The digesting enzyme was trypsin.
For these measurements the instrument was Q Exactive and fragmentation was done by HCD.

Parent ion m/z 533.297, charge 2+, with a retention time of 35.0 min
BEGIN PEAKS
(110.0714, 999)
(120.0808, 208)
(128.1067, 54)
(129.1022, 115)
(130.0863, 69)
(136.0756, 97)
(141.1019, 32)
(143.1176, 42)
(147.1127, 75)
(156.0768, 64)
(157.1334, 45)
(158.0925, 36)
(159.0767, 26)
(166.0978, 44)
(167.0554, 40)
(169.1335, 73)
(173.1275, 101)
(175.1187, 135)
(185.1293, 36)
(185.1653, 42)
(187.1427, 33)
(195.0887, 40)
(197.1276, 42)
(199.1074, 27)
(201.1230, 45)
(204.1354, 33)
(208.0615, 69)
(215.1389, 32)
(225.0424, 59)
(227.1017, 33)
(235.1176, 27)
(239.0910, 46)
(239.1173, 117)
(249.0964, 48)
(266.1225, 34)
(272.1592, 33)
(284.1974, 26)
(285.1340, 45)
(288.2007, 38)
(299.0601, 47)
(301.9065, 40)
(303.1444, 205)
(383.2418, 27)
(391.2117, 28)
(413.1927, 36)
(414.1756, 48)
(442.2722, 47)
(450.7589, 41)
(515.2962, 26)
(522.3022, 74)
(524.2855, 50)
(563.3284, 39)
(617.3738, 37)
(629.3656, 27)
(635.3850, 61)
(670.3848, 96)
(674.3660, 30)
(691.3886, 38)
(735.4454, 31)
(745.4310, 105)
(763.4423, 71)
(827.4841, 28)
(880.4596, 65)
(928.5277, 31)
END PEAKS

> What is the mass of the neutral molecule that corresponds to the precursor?
Result 1064.579 Da; calc: (m/z − 1.00728) × 2.

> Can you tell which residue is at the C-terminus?
Phenylalanine, F.

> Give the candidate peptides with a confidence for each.
HTGLLLQHF (confidence 0.99)

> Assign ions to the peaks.
ion	m/z
imm H	110.07
imm F	120.08
y2	303.14
b2	239.12
b7-18	745.43
b5	522.30
b7	763.44
b6	635.39
precursor-18^2+	524.29
y3-17	414.18
y2-18	285.13
b8^2+	450.76
b6-18	617.37
y3-18	413.19
internal-QH	266.12
internal-TGL	272.16
y8	928.53
y7	827.48
b4-18	391.21
internal-TG	159.08
internal-GLL	284.20

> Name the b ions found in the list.
b2, b5, b6, b7 and b8.

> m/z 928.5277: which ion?
The signal at m/z 928.5277 is annotated y8: the last 8 residues (TGLLLQHF), charge 1+.

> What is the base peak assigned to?
What appears at m/z 110.0714 is imm H, namely the immonium ion of histidine.